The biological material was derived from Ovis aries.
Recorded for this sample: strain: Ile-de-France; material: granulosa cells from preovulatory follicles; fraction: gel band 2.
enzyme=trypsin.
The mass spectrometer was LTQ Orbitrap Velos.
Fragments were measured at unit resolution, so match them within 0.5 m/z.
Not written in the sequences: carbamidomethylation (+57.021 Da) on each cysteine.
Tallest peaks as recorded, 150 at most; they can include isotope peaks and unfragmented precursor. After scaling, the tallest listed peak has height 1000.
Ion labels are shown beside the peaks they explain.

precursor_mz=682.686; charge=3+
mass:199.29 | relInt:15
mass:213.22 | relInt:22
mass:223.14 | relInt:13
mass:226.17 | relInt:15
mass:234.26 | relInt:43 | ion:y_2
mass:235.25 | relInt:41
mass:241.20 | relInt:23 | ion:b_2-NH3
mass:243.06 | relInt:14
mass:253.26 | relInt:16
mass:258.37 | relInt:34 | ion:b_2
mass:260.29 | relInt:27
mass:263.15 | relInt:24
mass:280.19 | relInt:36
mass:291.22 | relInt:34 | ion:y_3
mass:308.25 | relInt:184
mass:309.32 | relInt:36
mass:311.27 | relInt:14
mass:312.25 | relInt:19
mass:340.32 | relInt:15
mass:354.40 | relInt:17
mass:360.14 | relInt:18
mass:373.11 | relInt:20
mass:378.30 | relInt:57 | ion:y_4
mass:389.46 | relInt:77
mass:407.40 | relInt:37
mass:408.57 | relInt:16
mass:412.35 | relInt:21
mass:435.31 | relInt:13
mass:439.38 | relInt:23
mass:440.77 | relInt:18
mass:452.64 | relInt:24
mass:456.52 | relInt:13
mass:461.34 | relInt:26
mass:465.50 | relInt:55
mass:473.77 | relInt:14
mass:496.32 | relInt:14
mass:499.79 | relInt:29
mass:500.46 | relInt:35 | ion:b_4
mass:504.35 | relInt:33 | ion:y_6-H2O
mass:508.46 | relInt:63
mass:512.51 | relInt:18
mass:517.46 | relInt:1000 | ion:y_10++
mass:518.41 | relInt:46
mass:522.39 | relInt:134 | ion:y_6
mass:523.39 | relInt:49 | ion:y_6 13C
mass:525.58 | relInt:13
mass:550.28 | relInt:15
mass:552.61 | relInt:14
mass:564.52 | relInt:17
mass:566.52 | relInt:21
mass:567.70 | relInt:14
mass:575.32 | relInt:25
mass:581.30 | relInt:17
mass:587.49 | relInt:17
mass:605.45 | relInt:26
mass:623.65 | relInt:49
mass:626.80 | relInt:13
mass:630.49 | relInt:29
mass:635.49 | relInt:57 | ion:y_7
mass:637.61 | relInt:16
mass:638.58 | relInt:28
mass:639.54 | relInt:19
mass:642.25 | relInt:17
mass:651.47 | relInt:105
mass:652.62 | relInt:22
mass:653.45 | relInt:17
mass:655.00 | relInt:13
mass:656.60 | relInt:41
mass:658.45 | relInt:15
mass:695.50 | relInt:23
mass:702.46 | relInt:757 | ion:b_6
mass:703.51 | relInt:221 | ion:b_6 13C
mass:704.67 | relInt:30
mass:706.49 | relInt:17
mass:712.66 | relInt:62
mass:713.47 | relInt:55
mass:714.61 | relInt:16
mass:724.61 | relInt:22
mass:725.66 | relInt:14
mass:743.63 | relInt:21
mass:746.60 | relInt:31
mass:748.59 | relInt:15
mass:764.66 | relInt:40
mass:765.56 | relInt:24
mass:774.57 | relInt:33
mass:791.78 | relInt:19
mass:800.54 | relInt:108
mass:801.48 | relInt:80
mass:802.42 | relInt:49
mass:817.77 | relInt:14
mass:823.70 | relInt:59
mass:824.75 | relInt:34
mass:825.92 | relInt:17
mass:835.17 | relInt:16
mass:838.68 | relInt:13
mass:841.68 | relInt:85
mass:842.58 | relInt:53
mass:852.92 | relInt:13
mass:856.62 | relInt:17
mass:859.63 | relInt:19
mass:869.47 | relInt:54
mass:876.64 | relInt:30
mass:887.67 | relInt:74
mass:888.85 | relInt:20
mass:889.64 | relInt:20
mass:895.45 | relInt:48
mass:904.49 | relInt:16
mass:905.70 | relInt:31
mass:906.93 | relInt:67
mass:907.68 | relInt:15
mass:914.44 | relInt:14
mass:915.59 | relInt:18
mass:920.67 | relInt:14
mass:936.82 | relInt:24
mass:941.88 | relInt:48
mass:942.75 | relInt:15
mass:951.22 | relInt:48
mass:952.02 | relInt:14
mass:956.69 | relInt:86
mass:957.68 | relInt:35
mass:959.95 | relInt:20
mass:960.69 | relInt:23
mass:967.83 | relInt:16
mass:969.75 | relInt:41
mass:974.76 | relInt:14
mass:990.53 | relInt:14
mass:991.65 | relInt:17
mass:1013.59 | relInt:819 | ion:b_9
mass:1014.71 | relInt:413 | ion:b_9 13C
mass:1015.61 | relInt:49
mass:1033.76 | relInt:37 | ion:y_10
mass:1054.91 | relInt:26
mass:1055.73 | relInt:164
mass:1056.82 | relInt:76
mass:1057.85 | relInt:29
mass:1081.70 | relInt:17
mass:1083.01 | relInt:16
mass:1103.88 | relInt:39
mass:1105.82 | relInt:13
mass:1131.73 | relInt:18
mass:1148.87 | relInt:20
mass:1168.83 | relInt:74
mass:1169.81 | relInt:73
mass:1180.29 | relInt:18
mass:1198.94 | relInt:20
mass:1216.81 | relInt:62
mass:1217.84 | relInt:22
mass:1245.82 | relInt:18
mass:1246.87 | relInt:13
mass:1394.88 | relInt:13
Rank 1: TRLESDVPDLREIGSSGSK, 0.99
PTMs: none
Molecular formula: C84H144N26O33
Calculated monoisotopic mass: 2045.0389 Da
Matched intensity: 47%
Bonds covered: 9 of 18
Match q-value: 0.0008
Measured neutral mass: 2045.036 Da